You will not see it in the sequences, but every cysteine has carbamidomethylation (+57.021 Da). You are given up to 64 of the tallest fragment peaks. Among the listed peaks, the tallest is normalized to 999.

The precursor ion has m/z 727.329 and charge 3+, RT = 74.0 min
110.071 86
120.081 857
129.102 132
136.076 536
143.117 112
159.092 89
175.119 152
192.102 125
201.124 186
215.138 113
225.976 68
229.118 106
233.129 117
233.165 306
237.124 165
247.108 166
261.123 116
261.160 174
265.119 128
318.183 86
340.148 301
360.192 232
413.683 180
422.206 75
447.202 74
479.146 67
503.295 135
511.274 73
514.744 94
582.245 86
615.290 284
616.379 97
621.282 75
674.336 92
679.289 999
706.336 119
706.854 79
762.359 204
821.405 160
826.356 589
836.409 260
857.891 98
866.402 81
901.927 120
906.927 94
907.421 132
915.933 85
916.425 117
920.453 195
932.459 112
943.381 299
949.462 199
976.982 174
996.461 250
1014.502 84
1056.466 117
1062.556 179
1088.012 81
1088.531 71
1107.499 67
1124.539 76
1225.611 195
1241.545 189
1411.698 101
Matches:
1) LFGFTDM[+15.9949]DIQGIFPCM[+15.9949]QK (confidence 90%)
Formula: C97H146N22O29S3
Calculated monoisotopic mass: 2178.9788 Da
Bonds covered: 10 of 17
Neutral mass: 2178.965 Da
Order not shown by the fragments: L1-F2, F4-D8, M16-K18
Peak assignments:
120.081: imm(F)
129.102: y1-H2O
201.124: int. DI-CO
229.118: int. DI
233.165: a2
261.160: b2
318.183: b3
340.148: y5++
413.683: y6++
422.206: y3
479.146: int. TDM[+15.9949]D
582.245: y4
615.290: y5-CH4SO
679.289: y5
762.359: y6-CH4SO
826.356: y6
932.459: y8-CH4SO
943.381: b8
996.461: y8
1056.466: b9
1107.499: y9-NH3
1241.545: b11
Looks chimeric with: YTLMPYWYLQFYQAHR, charge 3, m/z 727.35; its peaks: y1 175.119, b2 265.119, y4 511.274, y5 674.336, y6 821.405, y7 949.462, y9 1225.611, y10 1411.698

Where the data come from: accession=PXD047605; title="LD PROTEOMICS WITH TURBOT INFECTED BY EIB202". This sample is of Scophthalmus maximus origin. Protease for the digest: trypsin. The peptide ions were fragmented by HCD; the mass spectrometer was Q Exactive HF.